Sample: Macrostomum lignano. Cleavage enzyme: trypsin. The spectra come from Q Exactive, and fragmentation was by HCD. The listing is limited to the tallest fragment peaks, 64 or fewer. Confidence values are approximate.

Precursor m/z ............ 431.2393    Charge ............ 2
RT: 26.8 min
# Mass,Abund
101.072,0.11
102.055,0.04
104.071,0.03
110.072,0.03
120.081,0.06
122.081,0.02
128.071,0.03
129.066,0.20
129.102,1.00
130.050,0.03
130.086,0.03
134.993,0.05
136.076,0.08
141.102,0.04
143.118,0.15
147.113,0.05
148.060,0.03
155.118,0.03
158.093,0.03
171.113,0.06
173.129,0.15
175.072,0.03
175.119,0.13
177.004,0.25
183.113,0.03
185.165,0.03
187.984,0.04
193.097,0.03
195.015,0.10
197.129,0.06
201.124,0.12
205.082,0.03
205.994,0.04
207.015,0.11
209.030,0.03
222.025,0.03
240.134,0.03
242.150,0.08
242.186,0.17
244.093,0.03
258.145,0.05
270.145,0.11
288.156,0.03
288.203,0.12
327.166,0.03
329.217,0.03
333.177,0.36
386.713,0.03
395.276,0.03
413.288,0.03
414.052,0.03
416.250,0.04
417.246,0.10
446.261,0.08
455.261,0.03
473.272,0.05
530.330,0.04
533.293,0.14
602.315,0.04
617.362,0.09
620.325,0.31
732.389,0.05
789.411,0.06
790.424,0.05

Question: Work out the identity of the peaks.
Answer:
m/z 101.072: a2
m/z 102.055: Imm-E
m/z 129.066: b2
m/z 130.050: y1-H2O
m/z 148.060: y1
m/z 205.082: y2
m/z 242.150: b3
m/z 258.145: y5-H2O^2
m/z 270.145: int LSS-H2O
m/z 288.156: int LSS
m/z 329.217: int SLK
m/z 333.177: y3
m/z 386.713: y8-H2O^2
m/z 416.250: int SSLK
m/z 446.261: y4
m/z 533.293: y5
m/z 602.315: y6-H2O
m/z 620.325: y6
m/z 790.424: y8

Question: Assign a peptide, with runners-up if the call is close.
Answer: AGLSSLKGE
Reliability: 99%
Alternative assignments: none close
Likely interfering peptide: AGDSIEIR/2 at m/z 430.73, with y1 175.119, b3 244.093, y2 288.203, y3 417.246, y4 530.330, y5 617.362, y6 732.389, y7 789.411